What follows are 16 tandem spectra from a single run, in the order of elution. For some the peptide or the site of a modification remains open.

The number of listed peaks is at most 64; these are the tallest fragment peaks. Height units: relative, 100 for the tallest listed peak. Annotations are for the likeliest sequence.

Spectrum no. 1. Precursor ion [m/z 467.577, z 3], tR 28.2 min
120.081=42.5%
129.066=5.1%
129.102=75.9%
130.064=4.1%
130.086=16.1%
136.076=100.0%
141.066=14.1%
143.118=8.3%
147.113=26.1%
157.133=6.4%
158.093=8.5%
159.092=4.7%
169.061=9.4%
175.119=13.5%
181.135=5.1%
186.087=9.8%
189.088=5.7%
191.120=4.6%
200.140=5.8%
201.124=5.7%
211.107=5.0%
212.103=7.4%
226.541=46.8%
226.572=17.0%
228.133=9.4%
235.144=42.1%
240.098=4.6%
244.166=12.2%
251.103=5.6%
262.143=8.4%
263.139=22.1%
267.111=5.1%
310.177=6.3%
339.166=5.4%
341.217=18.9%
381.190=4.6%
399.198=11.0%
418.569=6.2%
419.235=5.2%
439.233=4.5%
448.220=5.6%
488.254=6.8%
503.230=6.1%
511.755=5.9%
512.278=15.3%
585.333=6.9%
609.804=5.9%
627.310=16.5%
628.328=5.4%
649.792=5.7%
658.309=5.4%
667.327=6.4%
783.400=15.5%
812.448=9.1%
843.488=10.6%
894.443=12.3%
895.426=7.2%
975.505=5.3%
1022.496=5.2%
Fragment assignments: y1-H2O 129.102, y1-NH3 130.086, imm. Y 136.076, y1 147.113, a2 235.144, y2 262.143, b2 263.139, y3-H2O 381.190, y3 399.198, y4 512.278, y5 627.310, y7 783.400, y9-NH3 1022.496
Suggested sequence: VYVQQGVDIHDK
Probability correct: 99%
Not ruled out: n/a
Elemental formula: C62H97N17O20; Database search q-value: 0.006; Taxon: Fervidobacterium pennivorans

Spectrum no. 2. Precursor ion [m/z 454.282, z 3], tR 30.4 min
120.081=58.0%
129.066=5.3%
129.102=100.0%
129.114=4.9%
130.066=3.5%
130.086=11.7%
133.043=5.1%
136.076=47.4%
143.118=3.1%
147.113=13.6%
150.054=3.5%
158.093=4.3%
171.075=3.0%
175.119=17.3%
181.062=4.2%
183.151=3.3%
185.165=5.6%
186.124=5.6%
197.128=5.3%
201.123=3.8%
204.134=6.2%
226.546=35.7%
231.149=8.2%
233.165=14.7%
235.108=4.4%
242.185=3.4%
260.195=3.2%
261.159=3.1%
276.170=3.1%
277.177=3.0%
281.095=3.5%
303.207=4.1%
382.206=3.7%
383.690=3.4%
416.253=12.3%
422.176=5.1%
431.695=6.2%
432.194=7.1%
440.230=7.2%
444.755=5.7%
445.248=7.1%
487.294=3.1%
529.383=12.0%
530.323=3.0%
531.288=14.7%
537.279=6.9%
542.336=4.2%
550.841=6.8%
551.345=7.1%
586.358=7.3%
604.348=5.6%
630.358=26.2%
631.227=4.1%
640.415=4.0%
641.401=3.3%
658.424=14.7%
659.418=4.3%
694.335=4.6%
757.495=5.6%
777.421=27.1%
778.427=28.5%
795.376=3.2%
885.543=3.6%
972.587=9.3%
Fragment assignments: imm. F 120.081, y1-H2O 129.102, imm. R 129.114, y1-NH3 130.086, y1 147.113, b3-H2O²⁺ 186.124, a2 233.165, b2 261.159, y4 529.383, y9-NH3²⁺ 542.336, y9²⁺ 550.841, y9²⁺+i 551.345, b5 604.348, y5-H2O 640.415, y5-NH3 641.401, y5 658.424, y6 757.495, y7 885.543, y8 972.587
Suggested sequence: FLKSQVEIIRK
Probability correct: 98%
Not ruled out: n/a
Elemental formula: C63H109N17O16; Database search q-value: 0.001; Taxon: Fervidobacterium pennivorans

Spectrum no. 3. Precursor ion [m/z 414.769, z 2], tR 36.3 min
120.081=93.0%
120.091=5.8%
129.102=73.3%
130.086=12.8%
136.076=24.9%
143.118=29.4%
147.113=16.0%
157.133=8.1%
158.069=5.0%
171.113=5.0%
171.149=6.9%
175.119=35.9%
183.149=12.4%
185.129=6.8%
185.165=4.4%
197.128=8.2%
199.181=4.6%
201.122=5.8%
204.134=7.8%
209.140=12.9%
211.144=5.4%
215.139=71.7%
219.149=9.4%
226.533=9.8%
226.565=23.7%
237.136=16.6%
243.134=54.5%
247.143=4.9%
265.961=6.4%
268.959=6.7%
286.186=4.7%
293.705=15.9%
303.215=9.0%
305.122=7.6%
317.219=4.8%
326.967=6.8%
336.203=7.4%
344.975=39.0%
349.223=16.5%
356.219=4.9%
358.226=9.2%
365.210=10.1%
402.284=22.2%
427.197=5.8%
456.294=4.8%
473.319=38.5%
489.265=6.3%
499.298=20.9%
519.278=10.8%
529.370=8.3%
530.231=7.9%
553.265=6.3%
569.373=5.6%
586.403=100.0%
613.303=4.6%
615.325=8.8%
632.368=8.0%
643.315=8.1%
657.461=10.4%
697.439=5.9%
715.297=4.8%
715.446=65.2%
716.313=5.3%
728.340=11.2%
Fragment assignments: internal IG-CO 143.118, internal IG 171.113, y1 175.119, a2 215.139, b2 243.134, y2-NH3 286.186, y5²⁺ 293.705, y2 303.215, y6-H2O²⁺ 349.223, b3 356.219, y6²⁺ 358.226, y4-NH3 456.294, y4 473.319, y5-NH3 569.373, y5 586.403, y6-H2O 697.439, y6 715.446
Suggested sequence: IEIIGKR
Probability correct: 70%
Not ruled out: n/a

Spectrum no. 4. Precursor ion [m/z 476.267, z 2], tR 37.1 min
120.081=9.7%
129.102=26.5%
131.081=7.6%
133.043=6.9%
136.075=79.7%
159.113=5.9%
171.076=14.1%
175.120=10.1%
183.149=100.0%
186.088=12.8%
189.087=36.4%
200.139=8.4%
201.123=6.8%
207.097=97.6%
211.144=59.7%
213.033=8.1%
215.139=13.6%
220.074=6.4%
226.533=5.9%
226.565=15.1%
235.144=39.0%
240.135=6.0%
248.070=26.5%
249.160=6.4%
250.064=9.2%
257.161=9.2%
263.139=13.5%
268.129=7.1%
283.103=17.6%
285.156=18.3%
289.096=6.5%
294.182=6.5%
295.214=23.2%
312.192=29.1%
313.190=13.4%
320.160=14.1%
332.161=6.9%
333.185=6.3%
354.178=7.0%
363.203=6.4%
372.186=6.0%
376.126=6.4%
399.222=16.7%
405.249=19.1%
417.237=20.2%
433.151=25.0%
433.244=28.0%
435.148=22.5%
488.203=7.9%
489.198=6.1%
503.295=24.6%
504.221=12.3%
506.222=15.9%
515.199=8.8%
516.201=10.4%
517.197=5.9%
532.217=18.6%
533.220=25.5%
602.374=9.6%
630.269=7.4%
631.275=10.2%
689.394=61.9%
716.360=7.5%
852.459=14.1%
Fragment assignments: imm. Y 136.075, y1 175.120, a2 235.144, b2 263.139, b3-H2O 332.161, y3 333.185, y5 503.295, y7 689.394, y8 852.459
Suggested sequence: VYSVGISAR
Probability correct: 80%
Not ruled out: n/a

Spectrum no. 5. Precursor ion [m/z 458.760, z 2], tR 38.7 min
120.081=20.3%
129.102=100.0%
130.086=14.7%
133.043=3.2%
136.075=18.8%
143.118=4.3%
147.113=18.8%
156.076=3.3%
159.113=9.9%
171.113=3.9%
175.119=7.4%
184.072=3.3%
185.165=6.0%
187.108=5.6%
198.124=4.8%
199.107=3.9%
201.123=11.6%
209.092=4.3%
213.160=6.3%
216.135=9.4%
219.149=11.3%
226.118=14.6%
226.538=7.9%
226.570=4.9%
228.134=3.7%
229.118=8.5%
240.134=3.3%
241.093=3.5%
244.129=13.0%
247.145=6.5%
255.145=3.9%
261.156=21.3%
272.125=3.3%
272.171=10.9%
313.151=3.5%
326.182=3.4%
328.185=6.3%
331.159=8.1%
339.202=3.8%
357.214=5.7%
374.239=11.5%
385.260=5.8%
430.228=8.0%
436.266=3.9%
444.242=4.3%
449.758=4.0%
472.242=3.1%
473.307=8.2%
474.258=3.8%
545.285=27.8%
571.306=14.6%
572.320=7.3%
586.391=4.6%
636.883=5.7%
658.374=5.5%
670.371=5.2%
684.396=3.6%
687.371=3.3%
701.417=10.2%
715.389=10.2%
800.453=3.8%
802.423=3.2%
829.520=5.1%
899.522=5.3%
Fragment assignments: y1-H2O 129.102, y1-NH3 130.086, y1 147.113, b2 201.123, y2-NH3 244.129, y2 261.156, y3-NH3 357.214, y3 374.239, y4 473.307
Suggested sequence: TVNEVLNK
Probability correct: 80%
Not ruled out: n/a

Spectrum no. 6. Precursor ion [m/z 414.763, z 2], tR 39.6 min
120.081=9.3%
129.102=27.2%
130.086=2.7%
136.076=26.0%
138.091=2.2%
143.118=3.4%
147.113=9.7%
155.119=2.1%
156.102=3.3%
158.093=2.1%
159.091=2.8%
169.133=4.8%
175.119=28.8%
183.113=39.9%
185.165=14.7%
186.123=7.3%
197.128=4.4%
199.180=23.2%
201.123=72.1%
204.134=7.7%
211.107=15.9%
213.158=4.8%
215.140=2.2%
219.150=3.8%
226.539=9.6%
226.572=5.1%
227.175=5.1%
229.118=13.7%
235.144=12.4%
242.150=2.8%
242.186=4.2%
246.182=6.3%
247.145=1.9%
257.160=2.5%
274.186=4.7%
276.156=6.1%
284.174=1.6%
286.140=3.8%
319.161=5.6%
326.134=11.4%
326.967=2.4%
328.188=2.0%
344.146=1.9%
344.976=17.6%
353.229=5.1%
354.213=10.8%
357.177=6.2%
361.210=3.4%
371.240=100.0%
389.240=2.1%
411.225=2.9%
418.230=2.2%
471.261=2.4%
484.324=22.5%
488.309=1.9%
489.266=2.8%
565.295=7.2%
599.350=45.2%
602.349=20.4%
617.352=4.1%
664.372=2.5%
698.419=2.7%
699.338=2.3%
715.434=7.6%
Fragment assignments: y1-H2O 129.102, y1-NH3 130.086, y1 147.113, a2 199.180, b2 227.175, y2 246.182, y3 361.210, y4-H2O 471.261, y4 489.266, y5 602.349, y6 715.434
Suggested sequence: IILQDVK
Probability correct: 90%
Not ruled out: n/a
Elemental formula: C38H69N9O11; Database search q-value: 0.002; Taxon: Fervidobacterium pennivorans
Apparently also in the isolation window: EVDIPVR [z=2] - y1 175.119, b2 229.118, y2 274.186, b3 344.146, y3 371.240, y4 484.324, y5 599.350, y6 698.419

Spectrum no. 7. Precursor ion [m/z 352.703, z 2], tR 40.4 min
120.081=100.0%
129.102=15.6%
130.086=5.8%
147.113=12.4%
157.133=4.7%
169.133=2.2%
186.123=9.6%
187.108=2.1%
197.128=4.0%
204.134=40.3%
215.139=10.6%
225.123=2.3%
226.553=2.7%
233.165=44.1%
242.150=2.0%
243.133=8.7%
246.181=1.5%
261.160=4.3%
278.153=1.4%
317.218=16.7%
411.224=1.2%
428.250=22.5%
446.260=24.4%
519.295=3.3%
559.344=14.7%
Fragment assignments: none
Suggested sequence: unassigned

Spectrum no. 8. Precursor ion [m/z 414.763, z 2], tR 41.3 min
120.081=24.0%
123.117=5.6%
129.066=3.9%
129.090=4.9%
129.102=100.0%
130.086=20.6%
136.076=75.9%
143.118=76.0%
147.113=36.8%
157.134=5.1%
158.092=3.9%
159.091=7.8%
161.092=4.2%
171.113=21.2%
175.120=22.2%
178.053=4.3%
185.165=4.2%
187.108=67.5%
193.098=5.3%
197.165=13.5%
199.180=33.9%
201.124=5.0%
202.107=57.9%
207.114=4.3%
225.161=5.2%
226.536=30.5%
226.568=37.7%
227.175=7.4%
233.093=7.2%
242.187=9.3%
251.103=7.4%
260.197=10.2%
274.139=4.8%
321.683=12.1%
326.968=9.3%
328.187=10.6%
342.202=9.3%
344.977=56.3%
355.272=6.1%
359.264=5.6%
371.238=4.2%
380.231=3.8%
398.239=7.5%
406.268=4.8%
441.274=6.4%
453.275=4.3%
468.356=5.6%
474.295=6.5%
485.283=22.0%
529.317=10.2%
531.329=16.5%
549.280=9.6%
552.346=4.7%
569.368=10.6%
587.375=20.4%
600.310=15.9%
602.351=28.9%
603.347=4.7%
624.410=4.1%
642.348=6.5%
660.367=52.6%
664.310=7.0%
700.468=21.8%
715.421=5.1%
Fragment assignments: y1-H2O 129.102, y1-NH3 130.086, y1 147.113, y2-H2O 242.187, y2 260.197, y3 359.264, y4 474.295, y5-H2O 569.368, y5 587.375, y6 700.468
Suggested sequence: QLIDVLK
Probability correct: 90%
Not ruled out: n/a
Elemental formula: C38H69N9O11; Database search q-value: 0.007; Taxon: Fervidobacterium pennivorans

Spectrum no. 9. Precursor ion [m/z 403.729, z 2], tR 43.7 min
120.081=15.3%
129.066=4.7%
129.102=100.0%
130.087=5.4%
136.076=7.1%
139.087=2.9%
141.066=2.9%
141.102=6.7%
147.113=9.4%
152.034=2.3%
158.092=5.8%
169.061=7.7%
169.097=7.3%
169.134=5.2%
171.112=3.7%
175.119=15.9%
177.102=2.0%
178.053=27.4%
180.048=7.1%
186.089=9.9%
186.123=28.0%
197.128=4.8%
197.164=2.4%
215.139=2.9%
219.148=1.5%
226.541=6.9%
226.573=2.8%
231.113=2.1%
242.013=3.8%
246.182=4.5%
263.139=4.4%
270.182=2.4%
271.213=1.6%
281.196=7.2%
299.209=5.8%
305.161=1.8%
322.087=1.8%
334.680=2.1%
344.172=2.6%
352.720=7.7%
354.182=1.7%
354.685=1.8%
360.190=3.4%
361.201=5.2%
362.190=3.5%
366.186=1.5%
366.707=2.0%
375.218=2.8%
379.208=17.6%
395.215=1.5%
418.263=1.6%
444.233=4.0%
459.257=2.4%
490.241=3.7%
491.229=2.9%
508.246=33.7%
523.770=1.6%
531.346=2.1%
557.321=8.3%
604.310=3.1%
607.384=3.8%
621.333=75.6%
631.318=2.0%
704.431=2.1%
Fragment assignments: none
Suggested sequence: not identified

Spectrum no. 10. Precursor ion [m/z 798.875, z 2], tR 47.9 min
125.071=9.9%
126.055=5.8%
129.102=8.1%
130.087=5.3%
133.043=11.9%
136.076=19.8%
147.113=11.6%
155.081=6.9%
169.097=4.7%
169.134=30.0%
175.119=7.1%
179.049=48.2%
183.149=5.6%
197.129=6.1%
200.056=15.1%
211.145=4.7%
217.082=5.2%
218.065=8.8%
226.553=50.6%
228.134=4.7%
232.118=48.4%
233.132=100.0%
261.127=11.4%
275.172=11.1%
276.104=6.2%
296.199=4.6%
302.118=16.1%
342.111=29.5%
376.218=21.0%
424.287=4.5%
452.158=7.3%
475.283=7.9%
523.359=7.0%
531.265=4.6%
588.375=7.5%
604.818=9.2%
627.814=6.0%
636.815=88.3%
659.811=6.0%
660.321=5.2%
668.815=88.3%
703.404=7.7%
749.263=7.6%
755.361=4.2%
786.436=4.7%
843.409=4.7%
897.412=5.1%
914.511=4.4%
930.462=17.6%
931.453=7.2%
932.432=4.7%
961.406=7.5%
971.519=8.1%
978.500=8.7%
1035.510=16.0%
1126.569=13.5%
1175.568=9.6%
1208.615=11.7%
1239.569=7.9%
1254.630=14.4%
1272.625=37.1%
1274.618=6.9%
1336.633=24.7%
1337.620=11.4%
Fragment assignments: none
Suggested sequence: no reliable match

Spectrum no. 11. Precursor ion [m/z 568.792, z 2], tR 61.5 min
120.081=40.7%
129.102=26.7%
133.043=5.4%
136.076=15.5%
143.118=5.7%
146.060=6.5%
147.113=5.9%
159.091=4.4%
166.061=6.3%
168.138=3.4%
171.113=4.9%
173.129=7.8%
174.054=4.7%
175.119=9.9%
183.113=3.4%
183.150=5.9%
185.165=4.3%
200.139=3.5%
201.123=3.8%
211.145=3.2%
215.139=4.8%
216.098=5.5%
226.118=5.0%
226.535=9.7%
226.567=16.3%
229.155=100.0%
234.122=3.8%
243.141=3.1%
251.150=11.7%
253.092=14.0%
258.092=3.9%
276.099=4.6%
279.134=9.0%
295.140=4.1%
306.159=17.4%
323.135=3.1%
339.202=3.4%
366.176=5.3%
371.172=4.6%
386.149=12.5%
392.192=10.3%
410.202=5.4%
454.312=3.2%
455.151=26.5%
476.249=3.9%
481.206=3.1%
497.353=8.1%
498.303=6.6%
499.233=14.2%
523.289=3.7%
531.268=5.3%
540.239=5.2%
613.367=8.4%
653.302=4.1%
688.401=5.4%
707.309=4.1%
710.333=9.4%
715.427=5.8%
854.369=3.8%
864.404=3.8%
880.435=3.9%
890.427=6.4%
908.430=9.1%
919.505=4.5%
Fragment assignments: none
Suggested sequence: none found

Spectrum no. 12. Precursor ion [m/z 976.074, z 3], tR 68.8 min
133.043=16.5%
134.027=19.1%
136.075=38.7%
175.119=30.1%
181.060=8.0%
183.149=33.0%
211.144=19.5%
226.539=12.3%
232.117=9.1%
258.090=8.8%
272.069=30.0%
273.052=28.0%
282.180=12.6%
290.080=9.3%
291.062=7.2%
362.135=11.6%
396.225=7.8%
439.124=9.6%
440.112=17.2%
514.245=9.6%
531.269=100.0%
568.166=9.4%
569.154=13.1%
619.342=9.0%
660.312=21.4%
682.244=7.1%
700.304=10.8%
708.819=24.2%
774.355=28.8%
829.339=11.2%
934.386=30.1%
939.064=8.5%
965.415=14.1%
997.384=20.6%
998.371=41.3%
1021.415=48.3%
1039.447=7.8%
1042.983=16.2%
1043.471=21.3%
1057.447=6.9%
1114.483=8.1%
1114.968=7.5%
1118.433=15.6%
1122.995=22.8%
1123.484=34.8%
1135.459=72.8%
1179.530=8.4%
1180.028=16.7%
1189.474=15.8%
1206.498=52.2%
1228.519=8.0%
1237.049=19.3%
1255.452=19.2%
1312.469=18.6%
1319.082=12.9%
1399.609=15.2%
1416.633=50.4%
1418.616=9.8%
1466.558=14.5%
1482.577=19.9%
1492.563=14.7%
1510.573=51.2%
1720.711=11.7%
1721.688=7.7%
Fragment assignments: none
Suggested sequence: unknown

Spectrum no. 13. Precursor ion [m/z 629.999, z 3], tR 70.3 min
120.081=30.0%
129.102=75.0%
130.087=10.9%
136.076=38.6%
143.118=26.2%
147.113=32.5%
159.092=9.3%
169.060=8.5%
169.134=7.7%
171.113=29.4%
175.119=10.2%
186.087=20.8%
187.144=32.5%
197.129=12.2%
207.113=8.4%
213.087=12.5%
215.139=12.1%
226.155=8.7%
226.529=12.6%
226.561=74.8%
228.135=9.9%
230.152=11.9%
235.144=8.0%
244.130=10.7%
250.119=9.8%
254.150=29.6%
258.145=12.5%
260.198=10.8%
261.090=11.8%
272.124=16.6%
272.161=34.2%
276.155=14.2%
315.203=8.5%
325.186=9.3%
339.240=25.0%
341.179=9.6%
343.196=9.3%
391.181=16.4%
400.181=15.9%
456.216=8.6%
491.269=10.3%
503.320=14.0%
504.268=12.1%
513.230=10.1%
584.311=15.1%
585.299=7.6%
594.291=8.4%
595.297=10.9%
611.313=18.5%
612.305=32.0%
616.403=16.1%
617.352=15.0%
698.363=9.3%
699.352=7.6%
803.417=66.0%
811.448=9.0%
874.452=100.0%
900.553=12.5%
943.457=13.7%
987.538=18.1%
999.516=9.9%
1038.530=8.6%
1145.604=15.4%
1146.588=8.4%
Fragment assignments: none
Suggested sequence: unassigned
Some peaks fit a peptide that may have been co-isolated: LGTIAGELLDEK [z=2] - y1 147.113, b2 171.113, b3 272.161, y2 276.155, y3 391.181, y4 504.268, y5 617.352, y7 803.417, y8 874.452, y9 987.538, y11 1145.604

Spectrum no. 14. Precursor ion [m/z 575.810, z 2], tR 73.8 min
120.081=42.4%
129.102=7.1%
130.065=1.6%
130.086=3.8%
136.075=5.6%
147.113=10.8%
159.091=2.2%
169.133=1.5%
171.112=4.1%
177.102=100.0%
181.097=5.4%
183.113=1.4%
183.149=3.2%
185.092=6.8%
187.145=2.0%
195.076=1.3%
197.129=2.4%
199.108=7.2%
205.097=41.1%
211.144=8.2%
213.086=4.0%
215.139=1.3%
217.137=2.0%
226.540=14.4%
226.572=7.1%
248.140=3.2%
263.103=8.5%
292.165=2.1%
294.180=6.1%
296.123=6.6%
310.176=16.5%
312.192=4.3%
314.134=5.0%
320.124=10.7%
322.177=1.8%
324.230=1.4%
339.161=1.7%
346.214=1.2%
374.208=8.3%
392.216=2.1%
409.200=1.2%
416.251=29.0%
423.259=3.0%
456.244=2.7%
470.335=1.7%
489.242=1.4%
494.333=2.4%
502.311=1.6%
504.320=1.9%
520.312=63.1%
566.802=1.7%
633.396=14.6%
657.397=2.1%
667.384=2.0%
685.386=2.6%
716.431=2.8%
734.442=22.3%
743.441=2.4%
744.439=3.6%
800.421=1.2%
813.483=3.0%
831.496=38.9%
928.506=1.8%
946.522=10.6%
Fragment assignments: none
Suggested sequence: none found

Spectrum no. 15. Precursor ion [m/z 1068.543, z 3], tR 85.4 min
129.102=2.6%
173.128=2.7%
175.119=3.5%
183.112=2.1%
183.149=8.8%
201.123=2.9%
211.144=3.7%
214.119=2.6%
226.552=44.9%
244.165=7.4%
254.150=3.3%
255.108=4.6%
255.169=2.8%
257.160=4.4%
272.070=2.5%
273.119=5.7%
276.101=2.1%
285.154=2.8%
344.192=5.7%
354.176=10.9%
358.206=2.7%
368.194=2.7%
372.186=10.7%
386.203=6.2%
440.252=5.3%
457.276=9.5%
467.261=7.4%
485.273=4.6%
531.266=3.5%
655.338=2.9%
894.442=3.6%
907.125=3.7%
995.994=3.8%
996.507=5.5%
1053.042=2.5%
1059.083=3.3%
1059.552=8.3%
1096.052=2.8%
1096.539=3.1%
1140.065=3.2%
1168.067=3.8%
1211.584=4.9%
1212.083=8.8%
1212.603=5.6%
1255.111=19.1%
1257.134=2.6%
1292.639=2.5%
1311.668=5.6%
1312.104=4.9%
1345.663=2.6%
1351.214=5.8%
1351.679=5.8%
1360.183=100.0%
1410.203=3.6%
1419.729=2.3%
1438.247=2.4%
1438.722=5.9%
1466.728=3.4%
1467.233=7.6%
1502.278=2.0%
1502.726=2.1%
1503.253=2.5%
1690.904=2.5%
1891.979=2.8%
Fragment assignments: none
Suggested sequence: none found

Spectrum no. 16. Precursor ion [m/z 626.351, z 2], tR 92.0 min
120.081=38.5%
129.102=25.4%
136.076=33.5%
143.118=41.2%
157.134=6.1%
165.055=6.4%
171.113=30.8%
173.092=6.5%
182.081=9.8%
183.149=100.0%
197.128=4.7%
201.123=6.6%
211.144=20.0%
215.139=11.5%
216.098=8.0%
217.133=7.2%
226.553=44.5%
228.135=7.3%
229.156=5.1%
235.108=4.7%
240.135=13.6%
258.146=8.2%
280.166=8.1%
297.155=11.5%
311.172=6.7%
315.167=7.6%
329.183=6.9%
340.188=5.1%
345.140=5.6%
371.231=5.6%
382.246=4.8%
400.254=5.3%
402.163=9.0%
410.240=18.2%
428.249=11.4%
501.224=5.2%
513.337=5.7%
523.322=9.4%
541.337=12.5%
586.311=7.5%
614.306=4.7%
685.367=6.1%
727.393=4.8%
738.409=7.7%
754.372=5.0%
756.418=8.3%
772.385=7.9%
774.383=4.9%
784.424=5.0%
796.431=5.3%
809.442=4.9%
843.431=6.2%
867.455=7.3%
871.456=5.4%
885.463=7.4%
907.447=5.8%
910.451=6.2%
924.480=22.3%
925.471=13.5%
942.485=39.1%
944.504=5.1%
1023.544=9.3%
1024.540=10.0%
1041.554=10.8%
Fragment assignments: none
Suggested sequence: unassigned

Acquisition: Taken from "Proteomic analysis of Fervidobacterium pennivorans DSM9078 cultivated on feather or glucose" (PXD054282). Species: Fervidobacterium pennivorans DSM 9078. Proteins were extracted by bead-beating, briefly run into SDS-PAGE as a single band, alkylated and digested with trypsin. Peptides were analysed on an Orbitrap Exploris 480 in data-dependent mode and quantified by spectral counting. Recorded for this sample: strain: DSM 9078; genome: CP003260. The protease here was trypsin. For these measurements the instrument was Orbitrap Exploris 480.